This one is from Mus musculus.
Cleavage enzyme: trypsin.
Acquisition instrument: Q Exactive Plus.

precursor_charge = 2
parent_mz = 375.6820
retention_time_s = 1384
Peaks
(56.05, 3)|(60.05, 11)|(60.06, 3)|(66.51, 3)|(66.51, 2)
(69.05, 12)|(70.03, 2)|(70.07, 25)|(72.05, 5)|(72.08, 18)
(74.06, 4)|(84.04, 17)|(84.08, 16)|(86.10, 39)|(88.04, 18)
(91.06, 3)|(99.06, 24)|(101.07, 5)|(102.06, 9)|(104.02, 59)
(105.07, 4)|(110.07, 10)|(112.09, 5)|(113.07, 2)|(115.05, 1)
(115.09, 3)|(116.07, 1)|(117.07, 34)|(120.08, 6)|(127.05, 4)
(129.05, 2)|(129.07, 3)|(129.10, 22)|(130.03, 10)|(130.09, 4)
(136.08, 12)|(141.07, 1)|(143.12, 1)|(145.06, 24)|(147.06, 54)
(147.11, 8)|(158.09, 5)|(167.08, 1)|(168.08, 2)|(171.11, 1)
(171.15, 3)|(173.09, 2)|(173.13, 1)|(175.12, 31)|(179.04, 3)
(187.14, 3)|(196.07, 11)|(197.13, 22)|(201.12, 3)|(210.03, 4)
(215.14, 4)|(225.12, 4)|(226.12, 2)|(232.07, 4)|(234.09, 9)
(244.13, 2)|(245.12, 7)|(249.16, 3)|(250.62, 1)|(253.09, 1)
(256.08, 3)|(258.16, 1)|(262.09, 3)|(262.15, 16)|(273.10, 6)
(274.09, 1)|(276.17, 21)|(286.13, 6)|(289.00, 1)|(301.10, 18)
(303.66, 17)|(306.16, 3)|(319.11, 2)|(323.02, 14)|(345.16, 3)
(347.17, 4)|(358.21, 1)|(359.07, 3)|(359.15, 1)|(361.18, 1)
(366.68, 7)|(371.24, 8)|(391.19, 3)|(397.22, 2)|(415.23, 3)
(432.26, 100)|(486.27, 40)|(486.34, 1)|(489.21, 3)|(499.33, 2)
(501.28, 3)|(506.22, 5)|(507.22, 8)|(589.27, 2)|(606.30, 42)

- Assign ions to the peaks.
  y1 +R: 175.12
y2 +S: 262.15
y4 +GL: 432.26
y5 +C[Propionamide]: 606.30
y5^2: 303.66
y6^2 +S: 347.17
b2 +GS: 145.06
b3 +C[Propionamide]: 319.11
b5 +GL: 489.21
y1-NH3: 158.09
y2-NH3: 245.12
y3-NH3: 358.21
y4-NH3: 415.23
y5-NH3: 589.27
b2-H2O: 127.05
b3-H2O: 301.10
a2: 117.07
precursor-H2O^2: 366.68
internal C[Propionamide]GL: 345.16
Imm-S: 60.05
Imm-L/I: 86.10
Imm-R-NH3: 112.09

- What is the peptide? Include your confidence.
  1. GSC[Propionamide]GLSR (prob. 0.90)

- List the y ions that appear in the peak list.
  y1, y2, y4, y5 and y6.